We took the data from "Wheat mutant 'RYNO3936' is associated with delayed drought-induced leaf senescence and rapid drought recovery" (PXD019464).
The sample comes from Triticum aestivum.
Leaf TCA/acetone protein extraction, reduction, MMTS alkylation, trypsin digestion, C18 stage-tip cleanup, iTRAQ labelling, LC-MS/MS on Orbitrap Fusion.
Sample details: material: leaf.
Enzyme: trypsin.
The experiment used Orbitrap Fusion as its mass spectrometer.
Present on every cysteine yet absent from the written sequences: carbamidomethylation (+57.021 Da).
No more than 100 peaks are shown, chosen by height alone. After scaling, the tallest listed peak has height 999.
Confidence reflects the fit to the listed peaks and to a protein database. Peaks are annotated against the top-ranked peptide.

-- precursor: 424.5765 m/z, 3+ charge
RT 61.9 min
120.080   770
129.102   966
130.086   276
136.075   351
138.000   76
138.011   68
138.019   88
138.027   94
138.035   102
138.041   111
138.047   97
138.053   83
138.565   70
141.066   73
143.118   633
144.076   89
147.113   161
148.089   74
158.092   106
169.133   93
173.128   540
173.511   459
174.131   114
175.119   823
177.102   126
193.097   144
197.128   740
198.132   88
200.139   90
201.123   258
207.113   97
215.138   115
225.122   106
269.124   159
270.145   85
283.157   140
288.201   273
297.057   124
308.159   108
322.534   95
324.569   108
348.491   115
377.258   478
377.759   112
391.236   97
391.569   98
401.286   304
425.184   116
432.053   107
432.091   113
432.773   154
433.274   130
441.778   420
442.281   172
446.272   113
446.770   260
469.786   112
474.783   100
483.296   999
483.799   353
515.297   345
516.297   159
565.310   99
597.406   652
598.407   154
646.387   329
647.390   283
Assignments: 175.119 y1 | 288.201 y2 | 401.286 y3 | 597.406 y5 | 377.258 y6++ | 441.778 y7++ | 515.297 y8++ | 158.092 y1-NH3 | 432.773 y7-H2O++ | 483.296 y8-CH4SO++ | 225.122 b2-H2O | 215.138 a2 | 377.759 y6++ M+1 | 433.274 y7-H2O++ M+1 | 442.281 y7++ M+1 | 483.799 y8-CH4SO++ M+1 | 598.407 y5 M+1
Peptide candidates:
  ELM[Oxidation]ERPVILR | 99%
Molecular formula: C55H98N16O16S; Calculated monoisotopic mass: 1270.7067 Da; Error: +0.7 ppm; Explained intensity: 37%; Bond coverage: 7 of 9; Neutral mass: 1270.708 Da